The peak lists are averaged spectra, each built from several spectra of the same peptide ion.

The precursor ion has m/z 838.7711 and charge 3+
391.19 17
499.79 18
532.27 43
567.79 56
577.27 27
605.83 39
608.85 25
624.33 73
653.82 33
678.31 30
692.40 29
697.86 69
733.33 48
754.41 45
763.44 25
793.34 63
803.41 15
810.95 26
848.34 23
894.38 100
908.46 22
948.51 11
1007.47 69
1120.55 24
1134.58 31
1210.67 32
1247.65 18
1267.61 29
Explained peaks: 391.19 -> y3, 577.27 -> y4, 678.31 -> y5, 793.34 -> y6, 894.38 -> y7, 1007.47 -> y8, 1120.55 -> y9, 1267.61 -> y10, 692.40 -> b6, 763.44 -> b7, 948.51 -> b9, 532.27 -> b10++, 1134.58 -> b11, 567.79 -> b11++, 1247.65 -> b12, 624.33 -> b12++, 697.86 -> b13++, 754.41 -> b14++, 810.95 -> b15++
Candidate: HLQTLVAANDAIFLLTDTWESR
Probability: 0.99
Runners-up: n/a
Modifications: none
Intensity explained: 75%
Bonds covered: 13 of 21
Residues whose order the peaks leave open: H1-V6, A8-N9, E20-R22

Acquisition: The sample material stems from Zea mays. Fragmented by CID.